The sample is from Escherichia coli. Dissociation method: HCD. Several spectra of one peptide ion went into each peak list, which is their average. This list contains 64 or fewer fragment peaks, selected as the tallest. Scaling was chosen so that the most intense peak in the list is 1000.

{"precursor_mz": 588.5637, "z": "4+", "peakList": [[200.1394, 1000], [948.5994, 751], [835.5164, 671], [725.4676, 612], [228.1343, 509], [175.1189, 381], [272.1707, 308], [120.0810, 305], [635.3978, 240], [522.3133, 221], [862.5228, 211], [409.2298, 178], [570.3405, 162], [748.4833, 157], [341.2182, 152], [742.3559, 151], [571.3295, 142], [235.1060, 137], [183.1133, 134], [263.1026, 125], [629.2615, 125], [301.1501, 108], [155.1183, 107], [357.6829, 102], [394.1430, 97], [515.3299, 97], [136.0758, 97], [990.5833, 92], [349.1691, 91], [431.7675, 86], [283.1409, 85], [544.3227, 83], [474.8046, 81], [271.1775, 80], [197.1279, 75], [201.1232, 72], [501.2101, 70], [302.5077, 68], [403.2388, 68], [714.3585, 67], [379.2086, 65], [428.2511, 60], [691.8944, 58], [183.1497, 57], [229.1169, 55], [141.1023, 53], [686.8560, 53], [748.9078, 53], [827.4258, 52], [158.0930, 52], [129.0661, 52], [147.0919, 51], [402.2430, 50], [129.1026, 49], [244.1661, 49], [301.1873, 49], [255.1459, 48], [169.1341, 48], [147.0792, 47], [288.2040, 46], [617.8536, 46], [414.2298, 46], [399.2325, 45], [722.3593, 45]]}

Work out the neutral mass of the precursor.
2350.226 Da; that is (m/z − 1.00728) times 4.

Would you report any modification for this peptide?
None.

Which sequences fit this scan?
FTHDQLIDFMLQHPILINR
Probability correct: 98%

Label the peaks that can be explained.
y6+ (725.4676) | y1+ (175.1189) | immonium F (120.0810) | y7+ (862.5228) | internal LIN (341.2182) | b6+ (742.3559) | b5+ (629.2615) | internal DFM (394.1430) | y4+ (515.3299) | y8+ (990.5833) | y7++ (431.7675) | b4+ (501.2101) | a6+ (714.3585) | internal LQH (379.2086) | y12++ (748.9078) | y1-NH3+ (158.0930) | y3+ (402.2430) | y10++ (617.8536)

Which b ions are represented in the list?
b4, b5 and b6.

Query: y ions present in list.
y1, y3, y4, y6, y7, y8, y10 and y12.

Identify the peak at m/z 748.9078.
The peak at m/z 748.9078 is the ion y12++, which here means the last 12 residues (DFMLQHPILINR), charge 2+.